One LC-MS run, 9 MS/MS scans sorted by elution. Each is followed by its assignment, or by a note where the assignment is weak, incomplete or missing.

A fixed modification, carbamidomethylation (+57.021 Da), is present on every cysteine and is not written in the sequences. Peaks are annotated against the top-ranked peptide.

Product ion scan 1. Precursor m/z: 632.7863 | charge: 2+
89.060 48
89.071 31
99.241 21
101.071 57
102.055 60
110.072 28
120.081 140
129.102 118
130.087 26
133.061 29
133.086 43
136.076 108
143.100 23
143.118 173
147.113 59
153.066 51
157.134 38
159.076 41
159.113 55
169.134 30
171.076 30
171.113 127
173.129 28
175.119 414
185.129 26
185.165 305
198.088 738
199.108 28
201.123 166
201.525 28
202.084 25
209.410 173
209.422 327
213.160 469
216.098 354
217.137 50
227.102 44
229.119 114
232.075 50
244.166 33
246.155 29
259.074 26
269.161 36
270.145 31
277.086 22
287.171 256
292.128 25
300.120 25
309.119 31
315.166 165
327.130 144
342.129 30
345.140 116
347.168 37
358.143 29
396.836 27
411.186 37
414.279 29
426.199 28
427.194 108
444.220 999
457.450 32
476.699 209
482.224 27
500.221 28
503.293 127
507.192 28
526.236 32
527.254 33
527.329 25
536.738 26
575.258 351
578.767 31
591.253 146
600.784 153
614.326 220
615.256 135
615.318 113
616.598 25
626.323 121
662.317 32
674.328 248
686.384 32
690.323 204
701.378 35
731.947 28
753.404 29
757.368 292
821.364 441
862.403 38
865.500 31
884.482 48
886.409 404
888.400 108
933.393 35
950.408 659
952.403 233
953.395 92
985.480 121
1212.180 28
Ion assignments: 175.119 [y1 +R] | 347.168 [y3 +GD] | 444.220 [y4 +P] | 575.258 [y5 +M] | 674.328 [y6 +V] | 411.186 [y7++ +M(+15.99)] | 950.408 [y8 +E] | 216.098 [b3 +GSA] | 315.166 [b4 +V] | 427.194 [y4-NH3] | 757.368 [y7-CH4SO] | 886.409 [y8-CH4SO] | 985.480 [y9-CH4SO] | 198.088 [b3-H2O] | 426.199 [b5-H2O] | 287.171 [a4] | 600.784 [precursor-CH4SO++] | 143.118 [internal-AV-CO] | 159.076 [internal-SA] | 171.113 [internal-AV] | 201.123 [internal-VE-CO] | 229.119 [internal-VE] | 259.074 [internal-EM(+15.99)-H2O] | 277.086 [internal-EM(+15.99)] | 507.192 [internal-EM(+15.99)VM] | 102.055 [immonium E]
Interpretation: GSAVEM(+15.99)VMPGDR
Confidence: 90%
Lower-ranked matches: GSAVEMVM(+15.99)PGDR (prob. 5%)
Calculated mass: 1263.5588 Da
Error: -0.6 ppm
From protein: Elongation factor Tu (tuf, P74227)
Position in protein: 350-361
Species: Synechocystis sp.
Stretches of unproven order: G1-A3, G10-D11

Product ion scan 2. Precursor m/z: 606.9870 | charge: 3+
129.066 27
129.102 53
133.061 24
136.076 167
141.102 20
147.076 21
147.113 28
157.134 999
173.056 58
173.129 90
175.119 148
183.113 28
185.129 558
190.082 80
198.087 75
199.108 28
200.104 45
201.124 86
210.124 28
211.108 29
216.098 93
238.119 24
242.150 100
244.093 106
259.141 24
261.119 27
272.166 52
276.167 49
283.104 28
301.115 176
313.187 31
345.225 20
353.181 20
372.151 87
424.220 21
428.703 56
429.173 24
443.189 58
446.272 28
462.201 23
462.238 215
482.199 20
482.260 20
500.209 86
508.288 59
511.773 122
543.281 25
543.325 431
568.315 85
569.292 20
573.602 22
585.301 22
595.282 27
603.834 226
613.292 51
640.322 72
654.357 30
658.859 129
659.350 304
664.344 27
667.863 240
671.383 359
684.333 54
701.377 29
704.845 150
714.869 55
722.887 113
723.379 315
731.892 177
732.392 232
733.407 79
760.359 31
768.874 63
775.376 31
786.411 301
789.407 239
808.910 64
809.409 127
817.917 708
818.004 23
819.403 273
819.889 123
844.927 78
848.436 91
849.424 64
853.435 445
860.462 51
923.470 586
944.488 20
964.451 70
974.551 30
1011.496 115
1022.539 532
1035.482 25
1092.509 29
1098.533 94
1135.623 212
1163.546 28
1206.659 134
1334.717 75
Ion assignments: 175.119 [y1 +R] | 276.167 [y2 +T] | 446.272 [y4 +GI] | 543.325 [y5 +P] | 272.166 [y5++] | 671.383 [y6 +Q] | 786.411 [y7 +D] | 923.470 [y8 +H] | 462.238 [y8++] | 1022.539 [y9 +V] | 511.773 [y9++] | 1135.623 [y10 +I] | 568.315 [y10++] | 1206.659 [y11 +A] | 603.834 [y11++] | 1334.717 [y12 +Q] | 667.863 [y12++] | 731.892 [y13++ +Q] | 789.407 [y14++ +N(+0.98)] | 817.917 [y15++ +G] | 853.435 [y16++ +A] | 569.292 [y16+++] | 185.129 [b2 +LA] | 242.150 [b3 +G] | 613.292 [b6 +N(+0.98)QQ] | 684.333 [b7 +A] | 259.141 [y2-NH3] | 654.357 [y6-NH3] | 658.859 [y12-H2O++] | 659.350 [y12-NH3++] | 722.887 [y13-H2O++] | 723.379 [y13-NH3++] | 808.910 [y15-H2O++] | 809.409 [y15-NH3++] | 844.927 [y16-NH3++] | 595.282 [b6-H2O] | 157.134 [a2] | 585.301 [a6] | 129.066 [internal-AG] | 173.056 [internal-GN(+0.98)] | 200.104 [internal-QA] | 216.098 [internal-N(+0.98)Q-CO] | 244.093 [internal-N(+0.98)Q] | 301.115 [internal-GN(+0.98)Q] | 313.187 [internal-QAI] | 372.151 [internal-N(+0.98)QQ] | 429.173 [internal-GN(+0.98)QQ] | 443.189 [internal-N(+0.98)QQA] | 732.392 [y13++ iso1]
Interpretation: LAGN(+0.98)QQAIVHDQPGITR
Confidence: 95%
Lower-ranked matches: LAGNQ(+0.98)QAIVHDQPGITR (prob. 5%)
Calculated mass: 1817.9384 Da
Error: +0.4 ppm
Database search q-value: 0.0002
From protein: GTPase Der (der, P74120)
Position in protein: 23-39
Species: Synechocystis sp.
Stretches of unproven order: G14-I15

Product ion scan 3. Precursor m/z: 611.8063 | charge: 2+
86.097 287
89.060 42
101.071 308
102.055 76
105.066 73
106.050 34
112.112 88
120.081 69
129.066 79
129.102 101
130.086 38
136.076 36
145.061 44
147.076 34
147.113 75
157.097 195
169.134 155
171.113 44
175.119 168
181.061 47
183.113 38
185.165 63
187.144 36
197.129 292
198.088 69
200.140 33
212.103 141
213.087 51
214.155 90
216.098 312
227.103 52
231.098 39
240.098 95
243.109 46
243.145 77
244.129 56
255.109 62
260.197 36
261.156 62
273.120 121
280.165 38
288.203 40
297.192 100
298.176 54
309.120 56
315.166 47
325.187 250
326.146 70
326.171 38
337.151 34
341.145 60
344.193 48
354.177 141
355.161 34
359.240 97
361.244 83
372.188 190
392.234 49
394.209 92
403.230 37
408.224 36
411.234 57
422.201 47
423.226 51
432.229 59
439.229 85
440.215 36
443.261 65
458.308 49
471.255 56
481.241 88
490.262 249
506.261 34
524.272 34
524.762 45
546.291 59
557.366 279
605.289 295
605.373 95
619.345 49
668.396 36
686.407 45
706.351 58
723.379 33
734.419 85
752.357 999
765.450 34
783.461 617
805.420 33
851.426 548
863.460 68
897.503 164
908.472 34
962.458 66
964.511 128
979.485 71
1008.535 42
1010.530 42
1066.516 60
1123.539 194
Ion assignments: 175.119 [y1 +R] | 288.203 [y2 +L] | 403.230 [y3 +S(+27.99)] | 490.262 [y4 +S] | 605.289 [y5 +D] | 752.357 [y6 +F] | 851.426 [y7 +V] | 979.485 [y8 +Q] | 1066.516 [y9 +S] | 1123.539 [y10 +G] | 157.097 [b2 +VG] | 244.129 [b3 +S] | 372.188 [b4 +Q] | 471.255 [b5 +V] | 962.458 [y8-NH3] | 481.241 [y8-H2O++] | 524.762 [y9-H2O++] | 354.177 [b4-H2O] | 355.161 [b4-NH3] | 129.102 [a2] | 344.193 [a4] | 443.261 [a5] | 255.109 [internal-GSQ-H2O] | 273.120 [internal-GSQ] | 315.166 [internal-SQV] | 86.097 [immonium L/I] | 101.071 [immonium Q] | 120.081 [immonium F]
Interpretation: VGSQVFDSS(+27.99)LR
Confidence: 80%
Lower-ranked matches: VGSQVFDS(+27.99)SLR (prob. 10%)
From protein: ATP synthase subunit delta (atpH, P27180)
Position in protein: 161-171
Species: Synechocystis sp.

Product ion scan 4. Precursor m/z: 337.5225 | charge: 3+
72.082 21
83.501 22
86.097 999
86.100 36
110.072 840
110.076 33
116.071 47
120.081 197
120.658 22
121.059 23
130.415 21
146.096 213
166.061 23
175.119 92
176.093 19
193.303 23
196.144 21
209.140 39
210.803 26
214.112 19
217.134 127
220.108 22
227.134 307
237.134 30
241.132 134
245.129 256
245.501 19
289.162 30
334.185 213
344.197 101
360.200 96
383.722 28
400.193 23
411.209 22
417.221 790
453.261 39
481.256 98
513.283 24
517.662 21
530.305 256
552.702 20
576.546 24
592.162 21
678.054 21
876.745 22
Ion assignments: 175.119 [y1 +R] | 289.162 [y2 +N] | 360.200 [y3 +A] | 417.221 [y4 +G] | 530.305 [y5 +L] | 334.185 [y6++ +H] | 383.722 [y7++ +V] | 245.129 [b2 +(+26.02)-FA] | 344.197 [b3 +V] | 481.256 [b4 +H] | 241.132 [b4++] | 400.193 [y4-NH3] | 513.283 [y5-NH3] | 146.096 [a1] | 217.134 [a2] | 453.261 [a4] | 209.140 [internal-VH-CO] | 237.134 [internal-VH] | 72.082 [immonium V] | 86.097 [immonium L/I] | 110.072 [immonium H] | 120.081 [immonium F]
Interpretation: (+26.02)-FAVHLGANR
Confidence: 85%
Lower-ranked matches: none of these (prob. 15%)
Calculated mass: 1009.5457 Da
Error: -0.1 ppm
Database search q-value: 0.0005
From protein: Cytochrome f (petA, P26287)
Position in protein: 191-199
Species: Synechocystis sp.
Stretches of unproven order: F1-A2

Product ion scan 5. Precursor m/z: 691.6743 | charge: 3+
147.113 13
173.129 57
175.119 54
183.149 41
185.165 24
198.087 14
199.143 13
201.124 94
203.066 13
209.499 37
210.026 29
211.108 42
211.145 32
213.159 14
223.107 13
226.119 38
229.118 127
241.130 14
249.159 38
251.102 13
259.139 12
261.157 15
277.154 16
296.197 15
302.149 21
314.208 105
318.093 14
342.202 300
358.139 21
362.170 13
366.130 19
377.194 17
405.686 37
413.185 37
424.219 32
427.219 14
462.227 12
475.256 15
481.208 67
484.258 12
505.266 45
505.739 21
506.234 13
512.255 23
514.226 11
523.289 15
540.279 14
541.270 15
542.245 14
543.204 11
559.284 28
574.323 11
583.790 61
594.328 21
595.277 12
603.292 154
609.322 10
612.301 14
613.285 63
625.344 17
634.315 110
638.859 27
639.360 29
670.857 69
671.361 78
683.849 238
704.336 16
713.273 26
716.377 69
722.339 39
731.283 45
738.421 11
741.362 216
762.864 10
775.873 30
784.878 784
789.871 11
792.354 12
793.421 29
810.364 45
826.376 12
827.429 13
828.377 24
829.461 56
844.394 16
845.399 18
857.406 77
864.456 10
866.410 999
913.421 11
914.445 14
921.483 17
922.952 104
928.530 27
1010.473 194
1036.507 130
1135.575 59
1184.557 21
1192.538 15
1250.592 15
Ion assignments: 175.119 [y1 +R] | 377.194 [y3 +AM] | 506.234 [y4 +E] | 603.292 [y5 +P] | 302.149 [y5++] | 716.377 [y6 +L] | 829.461 [y7 +L] | 928.530 [y8 +V] | 670.857 [y12++] | 203.066 [b2 +SD] | 318.093 [b3 +D] | 543.204 [b5 +PQ] | 731.283 [b7 +ST] | 638.859 [y12-CH4SO++] | 713.273 [b7-H2O] | 639.360 [y12-CH4SO++ iso1] | 671.361 [y12++ iso1]
Interpretation: SDDPQSTPPAM(+15.99)VLLPEAMR isolated at M+2
Confidence: 90%
Lower-ranked matches: none
Calculated mass: 2069.9762 Da
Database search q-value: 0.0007
From protein: Heat shock protein (htpG, P74702)
Position in protein: 545-563
Species: Synechocystis sp.
Stretches of unproven order: S1-D2, P4-Q5, S6-T7, P8-M11, A17-M18

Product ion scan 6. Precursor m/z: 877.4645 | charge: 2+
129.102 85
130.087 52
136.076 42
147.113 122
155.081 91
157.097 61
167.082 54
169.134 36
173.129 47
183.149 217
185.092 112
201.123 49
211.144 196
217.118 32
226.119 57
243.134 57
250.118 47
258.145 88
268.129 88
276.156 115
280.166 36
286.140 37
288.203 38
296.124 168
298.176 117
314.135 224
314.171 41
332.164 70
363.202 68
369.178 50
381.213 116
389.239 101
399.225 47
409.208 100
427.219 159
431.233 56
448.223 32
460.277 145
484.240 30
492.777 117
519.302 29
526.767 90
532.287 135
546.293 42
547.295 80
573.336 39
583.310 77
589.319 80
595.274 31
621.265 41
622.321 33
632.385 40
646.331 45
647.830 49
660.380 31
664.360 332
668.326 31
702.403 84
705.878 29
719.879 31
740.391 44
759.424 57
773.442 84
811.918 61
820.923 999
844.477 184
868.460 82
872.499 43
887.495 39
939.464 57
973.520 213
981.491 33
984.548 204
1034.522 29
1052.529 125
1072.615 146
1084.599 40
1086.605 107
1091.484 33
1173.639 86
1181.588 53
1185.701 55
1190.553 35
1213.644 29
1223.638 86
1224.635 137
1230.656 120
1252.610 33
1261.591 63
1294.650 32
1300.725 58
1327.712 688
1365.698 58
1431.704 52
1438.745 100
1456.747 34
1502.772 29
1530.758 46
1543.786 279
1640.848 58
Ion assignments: 147.113 [y1 +K] | 276.156 [y2 +E] | 389.239 [y3 +L] | 460.277 [y4 +A] | 589.319 [y5 +E] | 702.403 [y6 +L] | 773.442 [y7 +A] | 844.477 [y8 +A] | 973.520 [y9 +E] | 1086.605 [y10 +L] | 1173.639 [y11 +S] | 1230.656 [y12 +G] | 1327.712 [y13 +P] | 664.360 [y13++] | 1456.747 [y14 +T(+27.99)] | 1543.786 [y15 +S] | 1640.848 [y16 +P] | 820.923 [y16++] | 211.144 [b2 +IP] | 298.176 [b3 +S] | 427.219 [b4 +T(+27.99)] | 668.326 [b7 +PGS] | 981.491 [b10 +LEA] | 1052.529 [b11 +A] | 1294.650 [b13 +LE] | 1365.698 [b14 +A] | 129.102 [y1-H2O] | 130.087 [y1-NH3] | 258.145 [y2-H2O] | 1438.745 [y14-H2O] | 719.879 [y14-H2O++] | 811.918 [y16-H2O++] | 280.166 [b3-H2O] | 409.208 [b4-H2O] | 1034.522 [b11-H2O] | 183.149 [a2] | 399.225 [a4] | 868.460 [precursor-H2O++] | 155.081 [internal-PG] | 157.097 [internal-PS-CO] | 167.082 [internal-PS-H2O] | 173.129 [internal-SL-CO] | 185.092 [internal-PS] | 201.123 [internal-SL] | 243.134 [internal-LE] | 296.124 [internal-PST(+27.99)-H2O] | 314.135 [internal-PST(+27.99)] | 314.171 [internal-LEA] | 484.240 [internal-PGSLE]
Interpretation: IPST(+27.99)PGSLEAALEALEK
Confidence: 90%
Lower-ranked matches: none
Calculated mass: 1752.9145 Da
Error: -0.1 ppm
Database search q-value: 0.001
From protein: Glutamine synthetase (glnA, P77961)
Position in protein: 411-427
Species: Synechocystis sp.
Stretches of unproven order: none

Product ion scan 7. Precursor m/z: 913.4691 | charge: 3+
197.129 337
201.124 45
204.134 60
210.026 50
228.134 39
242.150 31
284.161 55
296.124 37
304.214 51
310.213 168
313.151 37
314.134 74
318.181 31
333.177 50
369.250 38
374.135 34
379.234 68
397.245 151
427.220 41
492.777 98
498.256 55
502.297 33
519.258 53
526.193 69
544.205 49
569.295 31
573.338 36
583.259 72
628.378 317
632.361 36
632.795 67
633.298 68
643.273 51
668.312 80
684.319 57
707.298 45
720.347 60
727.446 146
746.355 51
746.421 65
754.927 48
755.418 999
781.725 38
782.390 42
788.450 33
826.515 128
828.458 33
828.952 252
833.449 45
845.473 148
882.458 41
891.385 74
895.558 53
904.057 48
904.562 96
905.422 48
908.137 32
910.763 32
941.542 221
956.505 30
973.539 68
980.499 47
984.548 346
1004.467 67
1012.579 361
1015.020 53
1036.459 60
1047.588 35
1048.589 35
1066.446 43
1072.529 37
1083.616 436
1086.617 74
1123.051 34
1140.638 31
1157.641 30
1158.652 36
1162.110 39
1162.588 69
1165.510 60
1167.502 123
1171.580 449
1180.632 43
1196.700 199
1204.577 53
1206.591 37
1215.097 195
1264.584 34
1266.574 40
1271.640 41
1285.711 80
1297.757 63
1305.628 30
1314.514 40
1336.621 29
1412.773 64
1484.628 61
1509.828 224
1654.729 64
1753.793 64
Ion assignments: 204.134 [y2 +GK] | 333.177 [y3 +E] | 519.258 [y4 +W] | 891.385 [y7 +EQD] | 1004.467 [y8 +L] | 1204.577 [y10 +SL] | 1305.628 [y11 +T] | 1015.020 [y17++] | 1072.529 [y18++ +D] | 1123.051 [y19++ +T] | 1171.580 [y20++ +P] | 1215.097 [y21++ +S] | 1271.640 [y22++ +L] | 197.129 [b2 +(+26.02)-LG] | 310.213 [b3 +L] | 397.245 [b4 +S] | 1206.591 [y21-NH3++] | 379.234 [b4-H2O] | 369.250 [a4] | 296.124 [internal-PTD-H2O] | 314.134 [internal-PTD]
Interpretation: (+26.02)-LGLSPTDEERPVLTSLLEQDWEGK
Confidence: 90%
Lower-ranked matches: none
Calculated mass: 2737.3810 Da
Error: +1.6 ppm
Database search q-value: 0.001
From protein: Thylakoid membrane protein slr0575 (slr0575, Q55403)
Position in protein: 106-129
Species: Synechocystis sp.
Stretches of unproven order: L1-G2, E8-L13, S15-L16, E18-D20, G23-K24

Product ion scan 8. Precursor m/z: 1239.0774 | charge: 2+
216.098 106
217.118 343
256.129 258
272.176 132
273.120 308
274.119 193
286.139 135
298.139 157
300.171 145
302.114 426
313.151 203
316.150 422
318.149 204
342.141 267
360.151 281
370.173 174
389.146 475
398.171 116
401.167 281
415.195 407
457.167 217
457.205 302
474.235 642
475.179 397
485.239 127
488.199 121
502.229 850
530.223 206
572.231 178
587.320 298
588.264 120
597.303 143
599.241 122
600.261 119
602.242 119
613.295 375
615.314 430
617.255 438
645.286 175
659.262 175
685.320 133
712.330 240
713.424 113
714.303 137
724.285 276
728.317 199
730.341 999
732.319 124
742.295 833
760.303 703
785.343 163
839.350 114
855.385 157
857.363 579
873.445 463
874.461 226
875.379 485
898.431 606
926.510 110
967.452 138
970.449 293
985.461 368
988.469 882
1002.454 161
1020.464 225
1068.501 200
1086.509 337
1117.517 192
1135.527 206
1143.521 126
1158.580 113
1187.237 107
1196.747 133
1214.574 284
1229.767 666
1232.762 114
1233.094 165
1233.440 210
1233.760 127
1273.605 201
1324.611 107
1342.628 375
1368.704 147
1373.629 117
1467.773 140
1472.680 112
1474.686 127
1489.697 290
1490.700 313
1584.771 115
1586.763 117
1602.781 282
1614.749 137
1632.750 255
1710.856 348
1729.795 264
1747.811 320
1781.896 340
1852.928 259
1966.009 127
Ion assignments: 617.255 [b6] | 730.341 [b7 +L] | 318.149 [y3-NH3] | 1729.795 [y15-NH3] | 599.241 [b6-H2O] | 712.330 [b7-H2O]
Interpretation: DIPSGM(+15.99)LVLDDWLYFSN(+0.98)TGMGK isolated at M+1
Confidence: 35%
Lower-ranked matches: DIPSGM(+15.99)LVLDDWLYFSNTGMGK isolated at M+2 (prob. 5%); none of these (prob. 60%)

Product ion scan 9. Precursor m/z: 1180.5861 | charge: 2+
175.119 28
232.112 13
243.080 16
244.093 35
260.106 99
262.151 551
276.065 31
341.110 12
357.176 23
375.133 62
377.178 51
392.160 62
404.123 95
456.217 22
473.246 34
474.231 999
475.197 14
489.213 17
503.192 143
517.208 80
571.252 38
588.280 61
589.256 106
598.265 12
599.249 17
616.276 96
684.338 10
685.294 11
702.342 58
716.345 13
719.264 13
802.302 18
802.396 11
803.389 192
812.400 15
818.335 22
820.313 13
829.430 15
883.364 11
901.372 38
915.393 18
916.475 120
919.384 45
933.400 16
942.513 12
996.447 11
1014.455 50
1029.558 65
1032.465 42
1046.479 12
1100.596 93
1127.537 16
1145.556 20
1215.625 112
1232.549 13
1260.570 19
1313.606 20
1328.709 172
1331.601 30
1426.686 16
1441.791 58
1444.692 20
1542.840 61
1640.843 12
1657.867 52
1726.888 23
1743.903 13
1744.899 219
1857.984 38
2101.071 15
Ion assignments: 175.119 [y1 +R] | 262.151 [y2 +S] | 377.178 [y3 +N(+0.98)] | 474.231 [y4 +P] | 589.256 [y5 +D] | 702.342 [y6 +L] | 803.389 [y7 +T] | 916.475 [y8 +L] | 1029.558 [y9 +L] | 1100.596 [y10 +A] | 1215.625 [y11 +D] | 1328.709 [y12 +L] | 1441.791 [y13 +I] | 1542.840 [y14 +T] | 1657.867 [y15 +D] | 829.430 [y15++] | 1744.899 [y16 +S] | 1857.984 [y17 +I] | 2101.071 [y19 +DQ] | 260.106 [b2 +VC] | 375.133 [b3 +D] | 503.192 [b4 +Q] | 616.276 [b5 +I] | 818.335 [b7 +SD] | 919.384 [b8 +T] | 1032.465 [b9 +I] | 1145.556 [b10 +L] | 1260.570 [b11 +D] | 1444.692 [b13 +AL] | 456.217 [y4-H2O] | 571.252 [y5-H2O] | 684.338 [y6-H2O] | 1726.888 [y16-H2O] | 598.265 [b5-H2O] | 599.249 [b5-NH3] | 685.294 [b6-H2O] | 901.372 [b8-H2O] | 1014.455 [b9-H2O] | 1127.537 [b10-H2O] | 1313.606 [b12-H2O] | 1426.686 [b13-H2O] | 232.112 [a2] | 475.197 [a4] | 588.280 [a5] | 244.093 [internal-DQ] | 276.065 [internal-CD] | 357.176 [internal-DQI] | 404.123 [internal-CDQ] | 517.208 [internal-CDQI]
Interpretation: VCDQISDTILDALLTLDPN(+0.98)SR
Confidence: 99%
Lower-ranked matches: none
Calculated mass: 2359.1577 Da
Error: -0.0 ppm
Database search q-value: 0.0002
From protein: S-adenosylmethionine synthase (metK, P72871)
Position in protein: 26-46
Species: Synechocystis sp.
Stretches of unproven order: V1-C2

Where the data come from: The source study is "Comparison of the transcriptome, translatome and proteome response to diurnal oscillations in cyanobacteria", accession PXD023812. The sample was sourced from Synechocystis sp. PCC 6803 substr. GT-I. The study asks why oscillating transcription under day-night cycles does not translate into oscillating protein levels in cyanobacteria. Synechocystis sp. PCC 6803 was grown in a turbidostat photobioreactor under an artificial sinusoidal day-night light regime and sampled at five diurnal time points in duplicate. The runs are the shotgun proteomics layer of a transcriptome, translatome and proteome comparison. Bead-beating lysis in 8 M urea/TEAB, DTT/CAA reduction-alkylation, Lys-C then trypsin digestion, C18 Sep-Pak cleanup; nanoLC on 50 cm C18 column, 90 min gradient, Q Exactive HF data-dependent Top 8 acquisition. Recorded for this sample: strain: PCC 6803 substrain GT-I; material: cells; medium: BG-11; setting: turbidostat photobioreactor, artificial day-night light regime, 7% CO2. Protease used: trypsin. Spectra were acquired by HCD fragmentation; the instrument was Q Exactive HF.